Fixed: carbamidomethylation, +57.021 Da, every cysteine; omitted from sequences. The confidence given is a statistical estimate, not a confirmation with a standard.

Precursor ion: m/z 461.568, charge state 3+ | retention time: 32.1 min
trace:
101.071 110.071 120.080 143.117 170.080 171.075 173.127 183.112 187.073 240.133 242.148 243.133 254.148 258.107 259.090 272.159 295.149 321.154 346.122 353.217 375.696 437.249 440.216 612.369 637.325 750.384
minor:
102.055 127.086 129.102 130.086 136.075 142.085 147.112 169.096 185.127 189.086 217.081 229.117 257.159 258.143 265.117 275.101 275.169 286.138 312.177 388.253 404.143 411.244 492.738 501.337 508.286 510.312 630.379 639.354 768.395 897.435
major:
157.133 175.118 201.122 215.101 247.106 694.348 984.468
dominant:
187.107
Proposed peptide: DVALSEEEVVHR, very strong, 99%
Modifications: none
Explained intensity: 66%
Bond coverage: 10 of 11
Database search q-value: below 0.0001
Residues the ladder does not order: D1-V2
Matched peaks: y(1) = 175.118, y(2) = 312.177, y(3) = 411.244, y(4) = 510.312, y(5) = 639.354, y(6) = 768.395, y(7) = 897.435, y(8) = 984.468, y(8)^2+ = 492.738, b(2) = 215.101, b(3) = 286.138, y(2)-NH3 = 295.149, y(6)-H2O = 750.384, y(6)-H2O^2+ = 375.696, y(7)-H2O^2+ = 440.216, a(2) = 187.107, a(3) = 258.143, AL-CO internal = 157.133, LS-CO internal = 173.127, LS-H2O internal = 183.112, AL internal = 185.127, SE-CO internal = 189.086, LS internal = 201.122, SE internal = 217.081, ALS-H2O internal = 254.148, EE internal = 259.090, ALS internal = 272.159, SEE internal = 346.122, immonium E = 102.055, immonium H = 110.071
Apparently also in the isolation window: DLGEAVYR/2 at m/z 461.73, with b(2) = 229.117, y(3) = 437.249, y(4) = 508.286, y(5) = 637.325, y(6) = 694.348

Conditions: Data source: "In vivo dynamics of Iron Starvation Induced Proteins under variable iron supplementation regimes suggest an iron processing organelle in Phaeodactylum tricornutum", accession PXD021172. Organism(s): Phaeodactylum tricornutum. The sample: material: cells. Protein cleavage by trypsin. The instrument used was Q Exactive Plus.